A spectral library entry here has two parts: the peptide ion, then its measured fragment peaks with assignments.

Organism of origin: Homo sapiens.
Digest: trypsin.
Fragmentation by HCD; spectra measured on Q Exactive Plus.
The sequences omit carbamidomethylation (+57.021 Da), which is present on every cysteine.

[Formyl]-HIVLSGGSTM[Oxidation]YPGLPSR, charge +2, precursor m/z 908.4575
110.071 112 imm. H
116.071 22
120.081 50
126.055 43
127.039 25
129.102 67
130.086 32
136.076 68 imm. Y
138.055 57
138.066 32 a1
145.050 40
147.113 26
163.060 35
166.061 590 b1
168.065 32
171.112 27 internal GL
173.129 25 internal LS-CO
175.119 78 y1
185.165 48 internal IV-CO
201.124 34 internal LS
204.086 46
213.160 30 internal IV
226.119 27
228.134 35
244.166 22
251.150 192 a2
261.133 52 b2-H2O
279.145 999 b2
332.208 43
350.218 87 a3
359.203 222 y3
378.214 556 b3
389.185 24
473.287 22 b4-H2O
491.297 89 b4
529.315 32 y5
560.319 40 b5-H2O
578.332 35 b5
609.339 30 y6-NH3
626.363 174 y6
789.417 38 y7
846.441 25
867.452 30
872.457 25 y8-CH4SO
899.447 30 p-H2O²⁺
954.513 40
973.502 31
1060.549 40 y10-CH4SO
1117.552 50
1124.525 34 y10
1174.590 148 y12-CH4SO
1181.547 35 y11
1206.644 30
1238.593 76 y12
1239.575 55
1261.617 274 y13-CH4SO
1263.609 29
1325.616 184 y13
1327.598 49
1374.710 163 y14-CH4SO
1438.695 118 y14
1473.761 109 y15-CH4SO
1537.766 78 y15
1538.744 48
Reliability: strong

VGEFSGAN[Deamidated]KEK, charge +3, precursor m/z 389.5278
101.071 97 internal GA-CO
102.055 172 imm. E
110.071 123
112.087 35
115.086 41
120.081 999 imm. F
124.039 38
129.066 46 internal GA
129.102 370 a2
130.086 92 y1-NH3
136.076 93
141.066 138
145.061 48 internal SG
147.113 140 y1
157.097 146 b2
158.092 76
159.076 283 internal GE-CO
175.118 208
187.071 289 internal GE
199.108 78
207.113 157 internal FS-CO
226.118 128
227.102 50
231.112 90
235.107 88 internal FS
240.133 82
244.129 220 internal N[Deamidated]K
249.122 98
258.144 155 a3
268.139 111
269.123 100
276.154 144 y2
286.161 147
288.202 37
315.166 49 y6-H2O²⁺
321.176 41
334.139 68 internal GEF
345.224 284
348.164 36
367.686 42 y7²⁺
373.172 61 internal N[Deamidated]KE
404.250 238 y3
434.211 91
441.216 56
451.240 78
452.225 155
456.256 105
469.252 168
470.236 107
474.268 194
487.262 177
501.260 52
519.277 346 y4
533.245 44
570.309 82
571.319 426
588.261 72
590.315 123 y5
598.293 140
629.317 38
647.335 330 y6
716.352 41 y7-H2O
734.366 416 y7
881.434 143 y8
Reliability: very strong

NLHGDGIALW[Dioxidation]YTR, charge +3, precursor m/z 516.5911
110.072 205 imm. H
120.081 601
129.102 999
130.065 39
130.086 96
136.076 251 imm. Y
143.118 46
147.113 181
157.134 65
158.093 38 y1-NH3
159.091 105 imm. W
173.128 56
174.055 39
175.119 200 y1
183.149 47
185.128 39
197.128 37
197.165 79
199.180 149
200.139 40 a2
201.123 53
204.134 45
213.087 51
215.138 54
217.097 42
218.150 36
224.175 48
227.176 48
233.164 38
235.106 81
242.186 70
263.102 51
272.174 38
276.166 41 y2
305.182 48
319.198 78
360.155 102
365.192 41 b3
396.219 103
402.236 53
439.230 88 y3
473.238 50
508.300 67
579.350 87
594.258 77 b6
620.839 41
621.343 68
627.314 51
640.270 63 y4-NH3
657.300 141 y4
677.376 37
677.881 43
679.350 47 a7
694.379 57
707.346 53 b7
724.401 52
725.404 61
758.397 49
770.382 104 y5
778.377 40 b8
791.429 536
838.479 44
841.419 71 y6
904.517 76
Reliability: strong